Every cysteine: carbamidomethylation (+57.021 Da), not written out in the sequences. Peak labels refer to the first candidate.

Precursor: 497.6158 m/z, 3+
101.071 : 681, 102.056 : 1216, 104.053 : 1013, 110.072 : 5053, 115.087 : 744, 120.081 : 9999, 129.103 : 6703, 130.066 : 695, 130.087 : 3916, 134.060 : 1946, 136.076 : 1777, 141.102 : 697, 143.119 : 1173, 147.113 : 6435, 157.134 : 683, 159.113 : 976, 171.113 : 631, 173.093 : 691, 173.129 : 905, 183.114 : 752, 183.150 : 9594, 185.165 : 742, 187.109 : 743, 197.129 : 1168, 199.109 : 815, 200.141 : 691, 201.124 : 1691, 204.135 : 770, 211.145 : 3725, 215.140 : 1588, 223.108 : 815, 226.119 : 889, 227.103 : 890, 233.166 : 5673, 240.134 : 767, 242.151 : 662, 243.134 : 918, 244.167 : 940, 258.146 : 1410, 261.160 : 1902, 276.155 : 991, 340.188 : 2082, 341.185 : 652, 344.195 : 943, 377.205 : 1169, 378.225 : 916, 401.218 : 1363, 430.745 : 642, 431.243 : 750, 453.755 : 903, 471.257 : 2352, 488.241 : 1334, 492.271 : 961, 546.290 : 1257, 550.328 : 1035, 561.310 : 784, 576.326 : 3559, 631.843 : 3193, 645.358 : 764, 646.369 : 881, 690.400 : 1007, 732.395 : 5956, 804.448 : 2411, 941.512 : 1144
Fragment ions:
m/z 102.06: immonium E
m/z 110.07: immonium H
m/z 129.10: y1-H2O
m/z 130.07: y2-NH3++
m/z 130.09: y1-NH3
m/z 147.11: y1
m/z 173.13: int LS-CO
m/z 183.11: int LS-H2O
m/z 183.15: a2
m/z 197.13: int LT-H2O
m/z 199.11: int EP-CO
m/z 201.12: int LS
m/z 211.15: b2
m/z 215.14: int LT
m/z 227.10: int EP
m/z 243.13: int IE
m/z 258.15: y2-H2O
m/z 276.16: y2
m/z 340.19: b3
m/z 344.20: b6++
m/z 377.21: y3
m/z 401.22: b7++
m/z 471.26: y8++
m/z 492.27: b9-H2O++
m/z 550.33: b5
m/z 576.33: y10++
m/z 631.84: y11-H2O++
m/z 690.40: y6
m/z 804.45: y7
m/z 941.51: y8
Rank 1: PIEPLHNLSLTEK [almost certain, 99%]
Mods: none
Calculated monoisotopic mass: 1489.8140 Da
Explained intensity: 58%
Bonds covered: 8 of 12
Source protein: Zinc finger and BTB domain-containing protein 21 (ZBTB21, Q9ULJ3)
Taxon: Homo sapiens
Observed mass: 1489.826 Da

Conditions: The sample comes from Homo sapiens. The sample: method: Q Exactive, LC-MS/MS. Peptides were produced with trypsin as the protease. Dissociation method: HCD.